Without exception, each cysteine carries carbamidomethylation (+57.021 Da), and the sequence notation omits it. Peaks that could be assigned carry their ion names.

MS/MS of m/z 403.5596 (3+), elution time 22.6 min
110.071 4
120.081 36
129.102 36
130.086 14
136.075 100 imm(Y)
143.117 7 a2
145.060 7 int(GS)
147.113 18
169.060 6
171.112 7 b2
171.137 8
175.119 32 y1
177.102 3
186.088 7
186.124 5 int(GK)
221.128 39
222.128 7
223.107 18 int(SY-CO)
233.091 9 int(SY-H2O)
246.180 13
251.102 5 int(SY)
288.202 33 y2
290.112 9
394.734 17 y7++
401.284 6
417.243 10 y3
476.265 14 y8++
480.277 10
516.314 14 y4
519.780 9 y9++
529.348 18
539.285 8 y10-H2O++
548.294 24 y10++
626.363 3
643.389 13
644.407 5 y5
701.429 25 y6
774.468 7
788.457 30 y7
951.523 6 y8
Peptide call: LGSYSGKVELR
Chance of being right: 0.99
Modifications: none; Chemical formula: C53H89N15O17; Error: +0.7 ppm; Matched intensity: 60%; From protein: Immunoglobulin superfamily member 8 (IGSF8, Q969P0); Position in protein: 137-147; Taxon: Homo sapiens; Observed mass: 1207.657 Da; Order not fixed by the main ion series: none

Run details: Organism of origin: Homo sapiens. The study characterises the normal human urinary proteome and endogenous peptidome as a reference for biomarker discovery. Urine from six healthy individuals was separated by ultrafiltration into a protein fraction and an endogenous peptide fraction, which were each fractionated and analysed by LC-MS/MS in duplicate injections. Urine ultrafiltration separating proteins (retentate, digested) from endogenous peptides (filtrate); each fractionated into pooled fractions (3-5, 6, 7-9); LC-MS/MS on Q Exactive, duplicate injections. Sample details: material: urine; clinical group: healthy; extract: protein fraction (ultrafiltration retentate, digested); fraction: fraction 6; method: LC-MS/MS, Q Exactive. MS2 fragmentation method: HCD.